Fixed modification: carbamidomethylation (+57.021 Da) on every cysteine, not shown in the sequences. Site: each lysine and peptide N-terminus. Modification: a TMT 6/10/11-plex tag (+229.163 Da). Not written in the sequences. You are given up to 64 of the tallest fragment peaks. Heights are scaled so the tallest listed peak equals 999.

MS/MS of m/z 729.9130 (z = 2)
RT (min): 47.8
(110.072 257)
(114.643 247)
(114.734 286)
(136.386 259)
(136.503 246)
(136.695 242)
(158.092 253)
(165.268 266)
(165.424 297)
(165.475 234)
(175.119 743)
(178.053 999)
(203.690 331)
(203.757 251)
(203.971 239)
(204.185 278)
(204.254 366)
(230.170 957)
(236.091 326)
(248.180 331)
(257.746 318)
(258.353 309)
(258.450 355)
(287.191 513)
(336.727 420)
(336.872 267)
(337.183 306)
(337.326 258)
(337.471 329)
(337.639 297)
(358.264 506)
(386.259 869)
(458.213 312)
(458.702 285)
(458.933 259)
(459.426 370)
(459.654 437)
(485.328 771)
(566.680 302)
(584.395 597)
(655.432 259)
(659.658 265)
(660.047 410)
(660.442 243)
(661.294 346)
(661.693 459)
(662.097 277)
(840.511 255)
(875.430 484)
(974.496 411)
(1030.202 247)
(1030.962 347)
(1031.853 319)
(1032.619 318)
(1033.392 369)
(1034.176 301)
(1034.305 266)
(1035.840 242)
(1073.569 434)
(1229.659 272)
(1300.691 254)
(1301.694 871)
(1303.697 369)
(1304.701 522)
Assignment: GVVVAGQSQTGAR (prob. 99%)
Mods: only the fixed ones; Molecular formula: C58[13C]4H108N19[15N]O20; Calculated mass: 1457.8153 Da; Mass error: -2.7 ppm; Matched intensity: 29%; Cleavages seen: 7 of 12; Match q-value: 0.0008; Organism: Mus musculus; Measured neutral mass: 1457.811 Da
Peak labels: y1-NH3+ at 158.092; y1+ at 175.119; whole tag at 230.170; b1+ at 287.191; a2+ at 358.264; b2+ at 386.259; b3+ at 485.328; b4+ at 584.395; b5+ at 655.432; b7+ at 840.511; y9+ at 875.430; y10+ at 974.496; y11+ at 1073.569

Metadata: The specimen is from Mus musculus. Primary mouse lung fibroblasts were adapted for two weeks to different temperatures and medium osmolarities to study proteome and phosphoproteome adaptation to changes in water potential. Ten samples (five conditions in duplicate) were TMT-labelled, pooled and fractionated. Experimental condition: material: primary lung fibroblasts; tmt channels: control, hypoosmotic, hyperosmotic, low temperature, high temperature (duplicates) mixed in one run. The protein sample was treated with trypsin for digestion. The instrument in this experiment was Q Exactive; ions were fragmented by HCD.